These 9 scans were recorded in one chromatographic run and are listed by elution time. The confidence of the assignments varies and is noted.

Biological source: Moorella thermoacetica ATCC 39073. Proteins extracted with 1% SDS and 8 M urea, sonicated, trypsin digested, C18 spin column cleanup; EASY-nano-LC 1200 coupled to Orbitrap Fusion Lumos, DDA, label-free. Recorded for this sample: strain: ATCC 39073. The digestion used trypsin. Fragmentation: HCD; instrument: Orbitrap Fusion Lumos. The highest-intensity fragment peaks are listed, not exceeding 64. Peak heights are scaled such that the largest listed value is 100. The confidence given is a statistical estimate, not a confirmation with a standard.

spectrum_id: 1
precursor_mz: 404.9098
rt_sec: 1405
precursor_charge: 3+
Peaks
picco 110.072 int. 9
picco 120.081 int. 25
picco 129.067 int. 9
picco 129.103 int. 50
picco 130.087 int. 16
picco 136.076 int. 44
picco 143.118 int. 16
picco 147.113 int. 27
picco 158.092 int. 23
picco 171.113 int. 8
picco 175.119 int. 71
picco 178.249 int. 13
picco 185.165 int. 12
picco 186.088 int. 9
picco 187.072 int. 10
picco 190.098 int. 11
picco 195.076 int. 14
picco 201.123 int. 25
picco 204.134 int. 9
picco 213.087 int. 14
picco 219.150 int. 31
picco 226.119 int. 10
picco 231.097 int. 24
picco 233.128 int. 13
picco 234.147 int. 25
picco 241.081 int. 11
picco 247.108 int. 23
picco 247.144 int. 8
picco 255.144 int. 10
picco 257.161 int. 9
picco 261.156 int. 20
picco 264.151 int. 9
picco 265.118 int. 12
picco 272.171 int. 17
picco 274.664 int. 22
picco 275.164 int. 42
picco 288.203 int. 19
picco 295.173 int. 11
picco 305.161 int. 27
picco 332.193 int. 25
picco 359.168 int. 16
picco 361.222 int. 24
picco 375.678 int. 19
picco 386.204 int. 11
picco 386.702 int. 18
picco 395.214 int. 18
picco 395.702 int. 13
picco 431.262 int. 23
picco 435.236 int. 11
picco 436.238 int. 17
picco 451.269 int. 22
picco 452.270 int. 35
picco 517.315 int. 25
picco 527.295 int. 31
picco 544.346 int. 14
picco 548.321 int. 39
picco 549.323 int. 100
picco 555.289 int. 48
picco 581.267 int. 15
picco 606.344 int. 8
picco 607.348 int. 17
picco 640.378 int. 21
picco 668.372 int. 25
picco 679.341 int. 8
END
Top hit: SDRPVILVANK picked at isotope +1 (99%)
Peaks accounted for:
ion	m/z
y1-18	129.10
y1-17	130.09
y1	147.11
y2	261.16
y3	332.19
b3	359.17
y4	431.26
a5	527.30
y5	544.35
b5	555.29
a6	640.38
b6	668.37

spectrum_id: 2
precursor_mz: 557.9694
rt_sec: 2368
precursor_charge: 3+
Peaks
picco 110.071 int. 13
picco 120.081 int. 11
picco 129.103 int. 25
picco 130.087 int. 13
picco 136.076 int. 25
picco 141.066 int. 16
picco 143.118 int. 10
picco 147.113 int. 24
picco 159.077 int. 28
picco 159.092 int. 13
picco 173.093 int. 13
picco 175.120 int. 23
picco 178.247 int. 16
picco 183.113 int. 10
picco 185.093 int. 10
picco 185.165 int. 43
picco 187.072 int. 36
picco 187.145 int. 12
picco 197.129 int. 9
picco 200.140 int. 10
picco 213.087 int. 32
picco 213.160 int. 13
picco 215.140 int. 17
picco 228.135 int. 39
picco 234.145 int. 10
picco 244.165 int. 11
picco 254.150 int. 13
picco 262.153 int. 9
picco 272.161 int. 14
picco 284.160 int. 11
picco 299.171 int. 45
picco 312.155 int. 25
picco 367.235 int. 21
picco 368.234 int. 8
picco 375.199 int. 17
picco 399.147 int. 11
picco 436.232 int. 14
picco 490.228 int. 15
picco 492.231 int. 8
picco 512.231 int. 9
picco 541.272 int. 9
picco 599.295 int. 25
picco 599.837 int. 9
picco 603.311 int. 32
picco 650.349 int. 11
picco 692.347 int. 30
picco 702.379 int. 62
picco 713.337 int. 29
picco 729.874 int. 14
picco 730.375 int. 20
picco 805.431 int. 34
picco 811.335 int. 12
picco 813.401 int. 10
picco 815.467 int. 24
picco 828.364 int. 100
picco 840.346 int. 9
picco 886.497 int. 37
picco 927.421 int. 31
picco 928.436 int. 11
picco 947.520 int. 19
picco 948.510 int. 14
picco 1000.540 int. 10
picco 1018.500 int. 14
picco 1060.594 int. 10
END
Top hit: VITC[+57.0215]HLGNGSSITAIK picked at isotope +1 (75%); else none of these (25%)
Peaks accounted for:
ion	m/z
imm H	110.07
y1-18	129.10
y1-17	130.09
y1	147.11
a2	185.17
b2	213.16
y14^2	729.87
y14^2 iso1	730.38
y10	947.52
y11	1060.59

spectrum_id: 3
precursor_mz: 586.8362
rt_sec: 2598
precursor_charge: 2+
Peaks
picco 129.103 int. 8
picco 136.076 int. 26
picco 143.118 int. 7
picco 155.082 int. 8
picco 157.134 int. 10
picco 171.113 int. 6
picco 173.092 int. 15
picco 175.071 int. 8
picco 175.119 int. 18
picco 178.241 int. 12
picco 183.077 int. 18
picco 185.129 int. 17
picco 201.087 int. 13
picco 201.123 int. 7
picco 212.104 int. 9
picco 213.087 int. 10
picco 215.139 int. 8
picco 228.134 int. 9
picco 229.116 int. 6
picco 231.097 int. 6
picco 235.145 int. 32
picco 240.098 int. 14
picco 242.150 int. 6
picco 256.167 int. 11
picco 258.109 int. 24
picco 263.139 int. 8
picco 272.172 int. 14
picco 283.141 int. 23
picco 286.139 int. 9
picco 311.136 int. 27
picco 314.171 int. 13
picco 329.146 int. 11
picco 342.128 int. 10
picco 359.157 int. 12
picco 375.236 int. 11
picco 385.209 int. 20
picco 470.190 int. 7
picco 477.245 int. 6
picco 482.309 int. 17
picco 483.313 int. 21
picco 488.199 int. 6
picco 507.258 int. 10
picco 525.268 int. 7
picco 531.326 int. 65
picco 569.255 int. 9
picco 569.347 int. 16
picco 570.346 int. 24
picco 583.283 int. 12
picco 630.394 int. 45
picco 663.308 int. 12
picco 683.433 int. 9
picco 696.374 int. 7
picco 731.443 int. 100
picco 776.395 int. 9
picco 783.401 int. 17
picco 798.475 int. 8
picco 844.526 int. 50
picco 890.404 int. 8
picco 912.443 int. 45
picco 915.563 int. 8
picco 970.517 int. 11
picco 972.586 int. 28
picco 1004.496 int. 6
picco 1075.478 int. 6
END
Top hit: EAGALTVGVVTR (99%)
Peaks accounted for:
ion	m/z
AL-28 internal	157.13
a2	173.09
y1	175.12
b2-18	183.08
AL internal	185.13
b2	201.09
TV internal	201.12
LT internal	215.14
b3-18	240.10
GAL internal	242.15
VGV internal	256.17
b3	258.11
b4-18	311.14
b4	329.15
y3	375.24
b6-18	525.27
y5	531.33
y6	630.39
y7	731.44
y8	844.53
y9	915.56
y10	972.59

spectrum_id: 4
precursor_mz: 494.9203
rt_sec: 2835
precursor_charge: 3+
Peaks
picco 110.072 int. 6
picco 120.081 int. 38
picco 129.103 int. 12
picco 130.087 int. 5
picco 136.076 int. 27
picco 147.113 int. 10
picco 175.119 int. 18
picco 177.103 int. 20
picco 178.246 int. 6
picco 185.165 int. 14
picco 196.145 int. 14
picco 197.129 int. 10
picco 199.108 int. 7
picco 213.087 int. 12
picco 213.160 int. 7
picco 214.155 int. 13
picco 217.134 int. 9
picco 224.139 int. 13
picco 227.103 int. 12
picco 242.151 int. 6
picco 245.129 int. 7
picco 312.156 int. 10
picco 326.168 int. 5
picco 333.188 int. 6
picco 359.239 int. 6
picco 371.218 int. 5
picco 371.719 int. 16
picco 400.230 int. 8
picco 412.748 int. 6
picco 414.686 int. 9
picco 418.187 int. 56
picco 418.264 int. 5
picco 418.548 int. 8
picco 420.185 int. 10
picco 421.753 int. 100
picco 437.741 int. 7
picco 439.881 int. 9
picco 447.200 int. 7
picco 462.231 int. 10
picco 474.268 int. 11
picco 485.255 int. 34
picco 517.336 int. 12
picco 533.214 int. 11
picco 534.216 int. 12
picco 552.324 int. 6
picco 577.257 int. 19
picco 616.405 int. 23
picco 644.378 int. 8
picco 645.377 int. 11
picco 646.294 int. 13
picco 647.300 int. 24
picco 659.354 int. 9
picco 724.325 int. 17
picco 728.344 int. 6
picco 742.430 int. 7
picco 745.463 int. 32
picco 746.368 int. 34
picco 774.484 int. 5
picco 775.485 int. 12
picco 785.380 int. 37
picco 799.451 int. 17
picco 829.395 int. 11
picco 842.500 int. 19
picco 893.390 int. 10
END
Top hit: KIGMTQVFDETGR picked at isotope +1 (90%)
Peaks accounted for:
ion	m/z
imm F	120.08
y1	175.12
y3	333.19
y4	462.23
y5	577.26
b6	659.35
y6	724.33

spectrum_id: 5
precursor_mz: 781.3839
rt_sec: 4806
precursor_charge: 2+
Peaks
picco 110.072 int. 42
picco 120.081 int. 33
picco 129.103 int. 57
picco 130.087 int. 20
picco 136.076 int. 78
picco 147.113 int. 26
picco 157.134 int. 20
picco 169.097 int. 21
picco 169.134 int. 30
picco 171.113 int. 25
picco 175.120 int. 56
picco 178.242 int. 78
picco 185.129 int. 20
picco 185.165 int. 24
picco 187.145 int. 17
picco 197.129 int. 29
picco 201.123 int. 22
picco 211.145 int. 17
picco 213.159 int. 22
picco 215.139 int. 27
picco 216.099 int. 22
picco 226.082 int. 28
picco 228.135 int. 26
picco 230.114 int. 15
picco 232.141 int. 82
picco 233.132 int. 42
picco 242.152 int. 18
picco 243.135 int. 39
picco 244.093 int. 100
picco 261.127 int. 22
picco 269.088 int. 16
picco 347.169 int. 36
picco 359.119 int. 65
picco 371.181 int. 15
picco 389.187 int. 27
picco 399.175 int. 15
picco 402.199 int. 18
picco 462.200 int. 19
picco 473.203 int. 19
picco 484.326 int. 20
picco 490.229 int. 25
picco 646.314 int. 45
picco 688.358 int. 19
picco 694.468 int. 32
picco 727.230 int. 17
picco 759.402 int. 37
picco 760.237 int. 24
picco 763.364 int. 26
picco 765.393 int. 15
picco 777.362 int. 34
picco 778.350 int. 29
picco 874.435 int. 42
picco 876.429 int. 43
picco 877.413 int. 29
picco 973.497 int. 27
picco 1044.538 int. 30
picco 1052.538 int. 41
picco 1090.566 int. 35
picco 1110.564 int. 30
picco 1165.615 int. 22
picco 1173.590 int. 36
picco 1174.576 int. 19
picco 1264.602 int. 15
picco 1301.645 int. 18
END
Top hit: M[+15.9949]LQEAVDALIDN[+0.9840]GR (99%)
Peaks accounted for:
ion	m/z
y1	175.12
b2-64	197.13
y2	232.14
a2	233.13
b2	261.13
y3	347.17
b3	389.19
y4	462.20
y7	759.40
y8	874.44
y9	973.50
y10	1044.54
y11	1173.59
y12	1301.65

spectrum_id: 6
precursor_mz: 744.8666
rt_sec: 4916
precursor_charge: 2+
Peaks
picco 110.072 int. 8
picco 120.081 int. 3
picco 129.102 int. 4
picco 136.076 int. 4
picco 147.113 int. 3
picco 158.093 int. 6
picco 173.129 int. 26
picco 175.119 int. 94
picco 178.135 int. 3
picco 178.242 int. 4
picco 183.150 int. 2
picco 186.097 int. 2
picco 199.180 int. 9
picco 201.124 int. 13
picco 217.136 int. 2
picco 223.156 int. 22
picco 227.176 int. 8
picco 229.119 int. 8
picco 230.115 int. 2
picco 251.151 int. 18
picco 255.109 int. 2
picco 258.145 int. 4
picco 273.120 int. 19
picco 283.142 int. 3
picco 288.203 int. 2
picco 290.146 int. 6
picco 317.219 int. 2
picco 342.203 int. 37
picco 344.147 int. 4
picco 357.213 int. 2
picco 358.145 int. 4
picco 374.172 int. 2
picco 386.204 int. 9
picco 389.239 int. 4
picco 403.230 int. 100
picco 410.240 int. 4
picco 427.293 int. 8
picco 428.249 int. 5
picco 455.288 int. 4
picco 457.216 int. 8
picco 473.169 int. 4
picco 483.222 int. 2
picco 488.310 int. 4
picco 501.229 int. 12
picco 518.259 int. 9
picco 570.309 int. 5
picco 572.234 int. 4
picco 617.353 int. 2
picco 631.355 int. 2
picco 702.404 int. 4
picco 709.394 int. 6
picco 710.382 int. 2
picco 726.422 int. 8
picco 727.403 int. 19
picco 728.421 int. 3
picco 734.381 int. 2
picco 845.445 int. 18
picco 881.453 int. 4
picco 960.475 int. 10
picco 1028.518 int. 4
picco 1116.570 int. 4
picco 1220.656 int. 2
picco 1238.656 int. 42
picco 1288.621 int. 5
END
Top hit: SLGN[+0.9840]GVDPMEVIEK (90%)
Peaks accounted for:
ion	m/z
y1-18	129.10
y1	147.11
a2	173.13
b2	201.12
b3	258.15
y3	389.24
y4	488.31
y5	617.35
y7	845.45
y8	960.48
y10	1116.57
y12	1288.62

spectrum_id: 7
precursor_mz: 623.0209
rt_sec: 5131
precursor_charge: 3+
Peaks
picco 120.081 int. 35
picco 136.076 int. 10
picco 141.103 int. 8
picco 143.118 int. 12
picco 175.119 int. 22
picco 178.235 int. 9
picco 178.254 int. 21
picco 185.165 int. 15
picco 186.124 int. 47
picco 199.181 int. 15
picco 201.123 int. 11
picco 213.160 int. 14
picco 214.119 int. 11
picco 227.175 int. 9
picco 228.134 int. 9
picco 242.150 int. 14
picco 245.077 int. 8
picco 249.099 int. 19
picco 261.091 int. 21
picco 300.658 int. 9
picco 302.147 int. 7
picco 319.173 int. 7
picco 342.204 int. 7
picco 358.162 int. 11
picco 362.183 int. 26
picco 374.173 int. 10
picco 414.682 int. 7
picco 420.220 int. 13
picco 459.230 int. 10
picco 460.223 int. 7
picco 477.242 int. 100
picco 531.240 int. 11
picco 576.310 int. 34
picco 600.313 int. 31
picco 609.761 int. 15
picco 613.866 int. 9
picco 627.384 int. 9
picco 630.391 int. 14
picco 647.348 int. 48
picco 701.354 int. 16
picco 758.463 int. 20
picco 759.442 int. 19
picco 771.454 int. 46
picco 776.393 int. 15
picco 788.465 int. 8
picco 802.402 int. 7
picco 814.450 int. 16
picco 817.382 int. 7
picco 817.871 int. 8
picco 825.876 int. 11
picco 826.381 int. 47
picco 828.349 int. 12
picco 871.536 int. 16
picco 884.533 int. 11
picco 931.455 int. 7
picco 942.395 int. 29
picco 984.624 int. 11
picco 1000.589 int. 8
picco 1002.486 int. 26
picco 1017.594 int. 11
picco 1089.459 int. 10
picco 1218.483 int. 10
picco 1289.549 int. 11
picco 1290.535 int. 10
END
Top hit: VLILDEPTAVLTPQEAR picked at isotope +2 (80%); else none of these (20%)
Peaks accounted for:
ion	m/z
y1	175.12
a2	185.17
b2	213.16
y5^2	300.66
y5	600.31
y12-18^2	647.35
y6	701.35
y7	814.45

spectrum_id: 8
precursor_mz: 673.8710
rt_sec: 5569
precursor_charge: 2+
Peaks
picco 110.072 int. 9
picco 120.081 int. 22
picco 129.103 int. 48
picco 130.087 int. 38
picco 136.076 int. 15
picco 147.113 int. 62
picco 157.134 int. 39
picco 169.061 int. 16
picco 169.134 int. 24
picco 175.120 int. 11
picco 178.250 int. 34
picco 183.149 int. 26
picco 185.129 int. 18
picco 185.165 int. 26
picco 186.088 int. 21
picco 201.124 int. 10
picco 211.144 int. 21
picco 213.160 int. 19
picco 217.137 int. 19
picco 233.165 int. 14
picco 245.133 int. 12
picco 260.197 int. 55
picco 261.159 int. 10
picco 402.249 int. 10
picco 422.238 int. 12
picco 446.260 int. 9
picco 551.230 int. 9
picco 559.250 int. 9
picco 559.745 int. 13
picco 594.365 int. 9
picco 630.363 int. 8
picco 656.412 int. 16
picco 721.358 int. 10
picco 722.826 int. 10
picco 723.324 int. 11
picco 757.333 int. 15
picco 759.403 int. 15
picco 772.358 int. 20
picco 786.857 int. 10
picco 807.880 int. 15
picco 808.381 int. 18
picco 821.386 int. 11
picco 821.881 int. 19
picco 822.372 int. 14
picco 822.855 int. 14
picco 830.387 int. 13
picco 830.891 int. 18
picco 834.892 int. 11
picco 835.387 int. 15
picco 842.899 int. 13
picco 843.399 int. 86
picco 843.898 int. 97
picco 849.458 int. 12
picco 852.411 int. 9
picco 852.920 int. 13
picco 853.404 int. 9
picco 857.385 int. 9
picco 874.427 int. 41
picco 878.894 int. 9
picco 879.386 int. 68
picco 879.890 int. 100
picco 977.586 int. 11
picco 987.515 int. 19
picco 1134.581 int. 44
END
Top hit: IVFIDEIDAVGR (95%)
Peaks accounted for:
ion	m/z
imm F	120.08
y1	175.12
a2	185.17
b2	213.16
y4	402.25
y6	630.36
y7	759.40
y8	874.43
y9	987.52
y10	1134.58

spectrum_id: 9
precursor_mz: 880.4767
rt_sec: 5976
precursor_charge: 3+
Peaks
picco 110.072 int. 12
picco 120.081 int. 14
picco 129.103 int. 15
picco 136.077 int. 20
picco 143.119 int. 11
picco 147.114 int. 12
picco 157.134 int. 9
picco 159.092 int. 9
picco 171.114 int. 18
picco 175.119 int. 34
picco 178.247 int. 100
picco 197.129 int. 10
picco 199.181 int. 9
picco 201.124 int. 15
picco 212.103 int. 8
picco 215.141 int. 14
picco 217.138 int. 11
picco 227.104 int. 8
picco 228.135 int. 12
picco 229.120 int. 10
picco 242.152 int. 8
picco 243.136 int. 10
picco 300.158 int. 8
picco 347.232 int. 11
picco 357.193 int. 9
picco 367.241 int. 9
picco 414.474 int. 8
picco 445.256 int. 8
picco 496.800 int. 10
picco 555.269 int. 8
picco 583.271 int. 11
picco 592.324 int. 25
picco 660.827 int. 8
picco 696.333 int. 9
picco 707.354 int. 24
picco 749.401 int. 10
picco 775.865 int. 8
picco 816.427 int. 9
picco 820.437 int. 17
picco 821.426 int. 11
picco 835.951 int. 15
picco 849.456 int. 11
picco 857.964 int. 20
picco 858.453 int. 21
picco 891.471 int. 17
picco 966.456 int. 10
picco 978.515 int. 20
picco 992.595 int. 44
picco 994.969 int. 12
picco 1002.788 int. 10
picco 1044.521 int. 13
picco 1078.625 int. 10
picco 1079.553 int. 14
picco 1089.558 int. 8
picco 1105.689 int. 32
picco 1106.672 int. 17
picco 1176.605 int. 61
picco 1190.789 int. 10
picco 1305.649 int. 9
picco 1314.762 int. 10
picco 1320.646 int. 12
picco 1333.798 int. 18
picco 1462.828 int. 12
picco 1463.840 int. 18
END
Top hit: ALVNRPEVLILDEPTSALDFAAQR picked at isotope +1 (98%)
Peaks accounted for:
ion	m/z
imm F	120.08
a2	157.13
y1	175.12
ALD internal	300.16
y3-17	357.19
y4	445.26
b9^2	496.80
y5	592.32
y6	707.35
y7	820.44
y8	891.47
y9	978.52
b9	992.60
y10	1079.55
b10	1105.69
y11	1176.61
y12	1305.65
b12	1333.80
b13	1462.83
b13 iso1	1463.84